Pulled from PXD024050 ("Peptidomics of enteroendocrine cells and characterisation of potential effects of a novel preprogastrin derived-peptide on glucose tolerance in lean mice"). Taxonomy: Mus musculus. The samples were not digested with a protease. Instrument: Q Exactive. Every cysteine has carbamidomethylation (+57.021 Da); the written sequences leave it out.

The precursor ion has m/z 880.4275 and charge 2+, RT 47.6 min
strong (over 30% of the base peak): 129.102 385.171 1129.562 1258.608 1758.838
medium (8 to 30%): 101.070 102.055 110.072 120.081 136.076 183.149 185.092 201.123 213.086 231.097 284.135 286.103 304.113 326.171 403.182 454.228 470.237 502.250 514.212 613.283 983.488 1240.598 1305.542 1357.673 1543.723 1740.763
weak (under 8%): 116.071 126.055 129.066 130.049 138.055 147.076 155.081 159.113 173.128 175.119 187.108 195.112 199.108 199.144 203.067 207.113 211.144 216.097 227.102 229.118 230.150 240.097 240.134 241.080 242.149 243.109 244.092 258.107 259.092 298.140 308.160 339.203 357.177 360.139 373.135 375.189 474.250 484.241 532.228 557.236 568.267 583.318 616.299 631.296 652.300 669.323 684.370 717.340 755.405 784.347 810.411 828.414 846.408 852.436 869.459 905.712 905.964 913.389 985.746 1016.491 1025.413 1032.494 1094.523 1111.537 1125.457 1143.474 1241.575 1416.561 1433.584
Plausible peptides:
- SDTVVEPYNATLSVHQ: 99%
Mods: none | Monoisotopic mass: 1758.8424 Da | Backbone bonds with an ion: 11 of 15 | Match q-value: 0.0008 | Measured neutral mass: 1758.840 Da
Ion assignments: imm(Q) = 101.070, imm(E) = 102.055, imm(H) = 110.072, y1-H2O = 129.066, y1-NH3 = 130.049, imm(Y) = 136.076, y1 = 147.076, internal SV-CO = 159.113, internal TV-CO = 173.128, internal SV = 187.108, internal EP-CO = 199.108, internal VV = 199.144, internal TV = 201.123, b2 = 203.067, internal EP = 227.102, internal VE = 229.118, y2 = 284.135, b3-H2O = 286.103, b3 = 304.113, internal VEP-H2O = 308.160, internal VEP = 326.171, a4 = 375.189, b4-H2O = 385.171, b4 = 403.182, y4 = 470.237, b5-H2O = 484.241, b5 = 502.250, y5 = 583.318, b6-H2O = 613.283, b6 = 631.296, y6 = 684.370, y7 = 755.405, y10 = 1129.562, y11-H2O = 1240.598, y11-NH3 = 1241.575, y11 = 1258.608, y12 = 1357.673